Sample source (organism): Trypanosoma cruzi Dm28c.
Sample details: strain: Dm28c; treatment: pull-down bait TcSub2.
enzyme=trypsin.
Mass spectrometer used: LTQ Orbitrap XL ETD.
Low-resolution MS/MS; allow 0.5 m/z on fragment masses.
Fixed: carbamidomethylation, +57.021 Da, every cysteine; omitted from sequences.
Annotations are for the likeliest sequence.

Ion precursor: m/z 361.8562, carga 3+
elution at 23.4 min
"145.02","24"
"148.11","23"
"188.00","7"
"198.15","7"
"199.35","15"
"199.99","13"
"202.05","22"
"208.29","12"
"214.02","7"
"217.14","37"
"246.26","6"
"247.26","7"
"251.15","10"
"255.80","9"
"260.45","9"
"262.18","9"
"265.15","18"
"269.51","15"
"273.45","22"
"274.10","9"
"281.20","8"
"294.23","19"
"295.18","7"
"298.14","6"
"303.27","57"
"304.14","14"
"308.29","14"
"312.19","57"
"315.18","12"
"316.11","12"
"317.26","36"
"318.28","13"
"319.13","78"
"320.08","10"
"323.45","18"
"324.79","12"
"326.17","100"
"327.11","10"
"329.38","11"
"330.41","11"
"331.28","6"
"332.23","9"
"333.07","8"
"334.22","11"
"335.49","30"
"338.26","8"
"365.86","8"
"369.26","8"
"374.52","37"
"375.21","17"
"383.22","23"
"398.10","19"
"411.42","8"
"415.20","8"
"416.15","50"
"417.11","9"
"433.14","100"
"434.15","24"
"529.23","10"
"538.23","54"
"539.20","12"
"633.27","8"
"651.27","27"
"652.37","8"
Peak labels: y_2 262.18, y_3 319.13, y_4 433.14, y_4++ 217.14, y_6++ 338.26, b_2 251.15, b_5 538.23, b_5++ 269.51, b_6 651.27, b_6++ 326.17, b_7++ 383.22, y_4-H2O 415.20, b_6-H2O 633.27, b_6-H2O++ 317.26, y_4 iso1 434.15, b_5 iso1 539.20, b_6 iso1 652.37
Peptide candidates:
#1 LHGTELNGSR (confidence 99%)
Chemical formula: C44H74N16O16; Theoretical neutral mass: 1082.5469 Da; Share of listed intensity explained: 43%; Bonds covered: 6 of 9; Neutral mass: 1082.547 Da